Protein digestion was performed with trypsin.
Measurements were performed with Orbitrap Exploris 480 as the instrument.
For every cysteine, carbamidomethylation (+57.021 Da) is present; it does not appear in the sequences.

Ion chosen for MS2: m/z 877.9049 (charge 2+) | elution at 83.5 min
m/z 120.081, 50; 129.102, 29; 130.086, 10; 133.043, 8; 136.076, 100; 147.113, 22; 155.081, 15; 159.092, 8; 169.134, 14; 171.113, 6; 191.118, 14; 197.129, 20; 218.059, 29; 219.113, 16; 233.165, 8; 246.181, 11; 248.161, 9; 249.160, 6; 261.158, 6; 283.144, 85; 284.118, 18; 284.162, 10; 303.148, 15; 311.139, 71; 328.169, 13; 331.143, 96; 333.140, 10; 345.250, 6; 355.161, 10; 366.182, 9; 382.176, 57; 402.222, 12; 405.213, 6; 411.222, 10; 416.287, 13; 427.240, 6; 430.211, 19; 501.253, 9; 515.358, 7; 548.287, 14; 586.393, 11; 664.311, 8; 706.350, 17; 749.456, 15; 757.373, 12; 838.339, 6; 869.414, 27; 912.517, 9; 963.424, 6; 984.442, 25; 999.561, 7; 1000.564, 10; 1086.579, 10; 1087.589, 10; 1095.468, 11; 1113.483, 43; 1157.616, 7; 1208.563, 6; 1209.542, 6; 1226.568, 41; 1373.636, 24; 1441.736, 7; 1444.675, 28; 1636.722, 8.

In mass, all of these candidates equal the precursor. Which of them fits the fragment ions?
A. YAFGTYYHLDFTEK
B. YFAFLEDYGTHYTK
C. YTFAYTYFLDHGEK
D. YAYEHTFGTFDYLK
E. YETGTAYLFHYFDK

B, namely YFAFLEDYGTHYTK. Ion matches (b and y): 3 for A, 13 for B, 1 for C, 1 for D and 1 for E.

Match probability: 99%
What each peak is: 120.081 Imm-F; 129.102 y1-H2O; 130.086 y1-NH3; 136.076 Imm-Y; 147.113 y1; 191.118 int FA-CO; 219.113 int FA; 233.165 int FL-CO; 248.161 y2; 261.158 int FL; 283.144 a2; 311.139 b2; 366.182 int FAF; 382.176 b3; 411.222 y3; 548.287 y4; 706.350 y6; 869.414 y7; 984.442 y8; 1095.468 y9-H2O; 1113.483 y9; 1208.563 y10-H2O; 1209.542 y10-NH3; 1226.568 y10; 1373.636 y11; 1444.675 y12